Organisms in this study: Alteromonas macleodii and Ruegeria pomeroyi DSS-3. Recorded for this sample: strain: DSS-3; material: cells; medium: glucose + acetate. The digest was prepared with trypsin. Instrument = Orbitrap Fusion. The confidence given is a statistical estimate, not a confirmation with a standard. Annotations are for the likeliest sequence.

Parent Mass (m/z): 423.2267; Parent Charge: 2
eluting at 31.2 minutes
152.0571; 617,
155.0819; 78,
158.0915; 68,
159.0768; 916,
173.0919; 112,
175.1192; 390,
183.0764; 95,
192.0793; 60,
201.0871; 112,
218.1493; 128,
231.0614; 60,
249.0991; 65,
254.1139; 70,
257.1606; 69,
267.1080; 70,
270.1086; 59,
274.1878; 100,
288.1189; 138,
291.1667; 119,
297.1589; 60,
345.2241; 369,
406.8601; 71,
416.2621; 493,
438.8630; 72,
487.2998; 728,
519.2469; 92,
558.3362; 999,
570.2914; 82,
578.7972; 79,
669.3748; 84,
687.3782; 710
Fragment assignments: 158.0915 y1-NH3, 159.0768 b2, 173.0919 internal AE-CO, 175.1192 y1, 183.0764 internal AE-H2O, 201.0871 internal AE, 257.1606 y2-NH3, 270.1086 b3-H2O, 274.1878 y2, 288.1189 b3, 345.2241 y3, 416.2621 y4, 487.2998 y5, 558.3362 y6, 669.3748 y7-H2O, 687.3782 y7
Potential peptides:
  SAEAAAAVR	high
Modifications: none
Theoretical neutral mass: 844.4403 Da
Precursor mass error: -1.7 ppm
Explained intensity: 76%
Cleavages seen: 7 of 8
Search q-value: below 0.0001
Protein: Tellurite resistance protein (SPO2986, Q5LP64)
Species: Ruegeria pomeroyi
Neutral mass: 844.439 Da